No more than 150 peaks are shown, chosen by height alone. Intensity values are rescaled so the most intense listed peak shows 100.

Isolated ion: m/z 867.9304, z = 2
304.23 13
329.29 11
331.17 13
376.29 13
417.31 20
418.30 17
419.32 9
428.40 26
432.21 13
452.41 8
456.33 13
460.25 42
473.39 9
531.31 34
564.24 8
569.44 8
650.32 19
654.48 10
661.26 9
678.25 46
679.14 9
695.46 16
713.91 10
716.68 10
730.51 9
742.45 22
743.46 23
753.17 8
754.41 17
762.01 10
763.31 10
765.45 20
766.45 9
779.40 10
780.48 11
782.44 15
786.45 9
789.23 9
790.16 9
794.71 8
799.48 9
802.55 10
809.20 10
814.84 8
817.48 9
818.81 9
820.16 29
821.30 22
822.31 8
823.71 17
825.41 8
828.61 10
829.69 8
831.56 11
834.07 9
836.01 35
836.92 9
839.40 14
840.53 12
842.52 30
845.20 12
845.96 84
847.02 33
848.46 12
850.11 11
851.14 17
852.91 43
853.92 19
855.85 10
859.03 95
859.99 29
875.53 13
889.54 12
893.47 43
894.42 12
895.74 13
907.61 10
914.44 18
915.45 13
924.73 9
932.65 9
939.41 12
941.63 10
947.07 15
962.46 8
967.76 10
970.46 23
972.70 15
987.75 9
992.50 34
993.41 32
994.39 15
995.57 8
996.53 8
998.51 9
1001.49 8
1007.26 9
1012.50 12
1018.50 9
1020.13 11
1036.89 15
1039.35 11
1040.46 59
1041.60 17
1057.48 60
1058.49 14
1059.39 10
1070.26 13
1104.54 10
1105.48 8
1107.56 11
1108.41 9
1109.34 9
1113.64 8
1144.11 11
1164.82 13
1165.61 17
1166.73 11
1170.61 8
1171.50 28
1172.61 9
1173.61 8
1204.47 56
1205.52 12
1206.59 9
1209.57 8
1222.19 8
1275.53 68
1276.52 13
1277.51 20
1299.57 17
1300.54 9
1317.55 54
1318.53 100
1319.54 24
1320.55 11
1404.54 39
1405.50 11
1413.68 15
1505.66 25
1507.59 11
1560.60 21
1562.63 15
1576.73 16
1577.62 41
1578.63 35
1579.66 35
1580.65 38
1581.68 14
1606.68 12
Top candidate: (tmt)-TEAFSQFMQNFR (0.99)
Modified residues: a TMT 6/10/11-plex tag on the N-terminus
Precursor mass error: +3.7 ppm
Bond coverage: 10 of 11
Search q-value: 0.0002
Source protein: Chondroitin sulfate N-acetylgalactosaminyltransferase 2 (Csgalnact2, Q8C1F4)
Protein's organism: Mus musculus
Ions assigned:
  859.03 p-H2O++
  1275.53 y(10)+
  1057.48 y(8)+
  1040.46 b(7)+
  1204.47 y(9)+
  678.25 b(4)+
  893.47 b(6)+
  460.25 b(2)+
  1404.54 y(11)+
  531.31 b(3)+
  842.52 y(6)+
  1171.50 b(8)+
  970.46 y(7)+
  765.45 b(5)+
  650.32 a(4)+
  1299.57 b(9)+
  1041.60 b(7)+ iso1
  1413.68 b(10)+
  1058.49 y(8)+ iso1
  331.17 b(1)+
  1276.52 y(10)+ iso1
  432.21 a(2)+
  894.42 b(6)+ iso1
  1205.52 y(9)+ iso1
  1405.50 y(11)+ iso1
  679.14 b(4)+ iso1
  1300.54 b(9)+ iso1
  766.45 b(5)+ iso1
  1172.61 b(8)+ iso1
  564.24 y(4)+

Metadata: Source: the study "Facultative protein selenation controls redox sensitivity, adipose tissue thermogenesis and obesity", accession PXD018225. Biological source: Mus musculus. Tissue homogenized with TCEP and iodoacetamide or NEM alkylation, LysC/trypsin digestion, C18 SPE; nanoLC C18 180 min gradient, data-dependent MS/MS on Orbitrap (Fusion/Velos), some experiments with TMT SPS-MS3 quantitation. The peptides result from digestion with trypsin. Acquisition details: instrument LTQ Orbitrap Velos, fragmentation CID. The fragment scans are low resolution (about ±0.5 m/z).